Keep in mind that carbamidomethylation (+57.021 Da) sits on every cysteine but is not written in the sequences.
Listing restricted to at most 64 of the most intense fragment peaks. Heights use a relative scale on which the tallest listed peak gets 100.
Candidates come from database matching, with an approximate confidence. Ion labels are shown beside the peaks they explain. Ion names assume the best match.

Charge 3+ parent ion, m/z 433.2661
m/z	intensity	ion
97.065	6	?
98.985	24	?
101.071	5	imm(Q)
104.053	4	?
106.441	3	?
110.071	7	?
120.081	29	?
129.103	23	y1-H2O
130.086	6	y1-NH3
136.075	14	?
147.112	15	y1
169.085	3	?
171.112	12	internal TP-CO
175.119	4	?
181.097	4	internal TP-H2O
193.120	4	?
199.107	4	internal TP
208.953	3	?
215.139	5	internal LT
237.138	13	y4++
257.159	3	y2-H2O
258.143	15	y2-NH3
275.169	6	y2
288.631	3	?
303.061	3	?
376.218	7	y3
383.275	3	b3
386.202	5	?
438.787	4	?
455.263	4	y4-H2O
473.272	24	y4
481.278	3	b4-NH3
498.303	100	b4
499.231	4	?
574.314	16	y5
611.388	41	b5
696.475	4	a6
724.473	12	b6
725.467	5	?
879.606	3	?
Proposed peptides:
  RLIDILTPTQK: 99%
Molecular formula: C58H104N16O17 | Calculated monoisotopic mass: 1296.7765 Da | Backbone bonds with an ion: 8 of 10 | Neutral mass: 1296.776 Da | Residues the ladder does not order: R1-I3

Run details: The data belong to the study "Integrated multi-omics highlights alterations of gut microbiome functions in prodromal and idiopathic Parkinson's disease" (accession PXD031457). The sample was digested using trypsin. The mass spectrometer used for acquisition was Q Exactive HF.